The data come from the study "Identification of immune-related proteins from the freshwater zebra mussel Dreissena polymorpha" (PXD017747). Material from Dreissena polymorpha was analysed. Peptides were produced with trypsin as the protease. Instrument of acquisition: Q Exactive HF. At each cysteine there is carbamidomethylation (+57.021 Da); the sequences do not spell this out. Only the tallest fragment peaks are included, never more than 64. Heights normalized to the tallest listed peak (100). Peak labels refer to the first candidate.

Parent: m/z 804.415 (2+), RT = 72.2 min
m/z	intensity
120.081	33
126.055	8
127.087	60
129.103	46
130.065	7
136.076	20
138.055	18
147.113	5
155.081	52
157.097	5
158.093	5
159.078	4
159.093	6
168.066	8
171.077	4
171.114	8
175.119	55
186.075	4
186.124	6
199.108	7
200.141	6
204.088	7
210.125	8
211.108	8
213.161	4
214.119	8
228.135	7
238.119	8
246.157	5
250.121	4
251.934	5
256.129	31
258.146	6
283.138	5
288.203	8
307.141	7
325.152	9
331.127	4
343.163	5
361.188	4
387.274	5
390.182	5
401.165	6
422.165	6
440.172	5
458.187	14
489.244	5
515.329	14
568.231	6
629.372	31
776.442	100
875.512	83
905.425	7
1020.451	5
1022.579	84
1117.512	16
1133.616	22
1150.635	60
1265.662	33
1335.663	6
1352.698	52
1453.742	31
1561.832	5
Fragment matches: imm F at 120.08, a2 at 127.09, b2 at 155.08, y1-NH3 at 158.09, int. PT-CO at 171.11, y1 at 175.12, int. PT at 199.11, int. VI at 213.16, a3 at 228.14, b3-H2O at 238.12, b3 at 256.13, y2 at 288.20, b4-H2O at 325.15, int. SDQ at 331.13, b4 at 343.16, int. VFN at 361.19, y3 at 387.27, int. PTSD at 401.17, b5 at 458.19, int. VFNQ at 489.24, y4 at 515.33, b6-H2O at 568.23, y5 at 629.37, y6 at 776.44, y7 at 875.51, y8 at 1022.58, y9-NH3 at 1133.62, y9 at 1150.64, y10 at 1265.66, y11-NH3 at 1335.66, y11 at 1352.70, y12 at 1453.74
Assignment: GPTSDQFVFNQVIR
Match probability: 99%
Close rivals: nothing close
Modifications: none
Molecular formula: C72H110N20O22
Calculated mass: 1606.8104 Da
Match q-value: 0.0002
Protein match: C-type lectin domain-containing protein (DPMN_100969, A0A9D4R7X0)
Taxon: Dreissena polymorpha
Precursor neutral mass: 1606.815 Da